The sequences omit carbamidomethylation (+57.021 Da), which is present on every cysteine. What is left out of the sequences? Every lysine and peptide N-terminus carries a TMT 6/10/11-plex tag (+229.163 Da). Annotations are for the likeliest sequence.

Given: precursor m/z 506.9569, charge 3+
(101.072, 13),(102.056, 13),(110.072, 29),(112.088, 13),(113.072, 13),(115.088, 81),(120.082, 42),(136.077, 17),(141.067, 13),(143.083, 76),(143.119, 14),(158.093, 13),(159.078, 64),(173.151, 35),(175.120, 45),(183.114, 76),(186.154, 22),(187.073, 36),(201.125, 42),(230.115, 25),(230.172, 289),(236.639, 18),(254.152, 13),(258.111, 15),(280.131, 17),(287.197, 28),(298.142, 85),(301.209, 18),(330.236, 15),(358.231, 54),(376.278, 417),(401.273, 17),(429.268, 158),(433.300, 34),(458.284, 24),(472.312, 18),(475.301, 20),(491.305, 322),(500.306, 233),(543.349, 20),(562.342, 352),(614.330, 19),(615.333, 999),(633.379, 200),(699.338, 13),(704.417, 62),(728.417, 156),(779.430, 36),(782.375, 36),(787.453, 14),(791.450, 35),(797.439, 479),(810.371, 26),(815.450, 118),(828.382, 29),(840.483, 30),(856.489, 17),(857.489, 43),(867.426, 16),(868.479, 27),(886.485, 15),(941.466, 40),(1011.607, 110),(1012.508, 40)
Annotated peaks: 615.33: b5 | 797.44: b7-H2O | 376.28: y1 | 562.34: y3 | 491.31: y2 | 230.17: cleaved tag | 500.31: b4 | 633.38: y4 | 429.27: b3 | 728.42: b6 | 815.45: b7 | 115.09: internal AA-CO | 143.08: internal AA | 183.11: internal LS-H2O | 159.08: internal SA | 704.42: y5 | 358.23: b2 | 201.13: internal LS | 187.07: internal AD | 791.45: y6 | 868.48: b8-H2O | 230.12: internal SAA | 472.31: a4 | 401.27: a3 | 330.24: a2 | 258.11: internal AAD | 886.49: b8 | 787.45: a7 | 141.07: internal SA-H2O
Ranked matches: {"GAAADLSAAADK": "99%"}
PTMs: only the fixed ones
Chemical formula: C59[13C]8H113N15[15N]2O22
Calculated mass: 1517.8455 Da
Backbone bonds with an ion: 10 of 11
Protein: LIPOPROTEIN (H16_A3341, Q0K6G1)
Residues: 65-76
Neutral mass: 1517.849 Da
Residues the ladder does not order: G1-A2

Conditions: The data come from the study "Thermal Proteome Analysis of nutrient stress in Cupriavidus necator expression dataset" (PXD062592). The origin of the sample is Cupriavidus necator H16. Recorded for this sample: strain: H16; material: cells. The sample was digested using trypsin. The instrument was Q Exactive. The software merged each recognised isotope cluster into one peak at charge 1.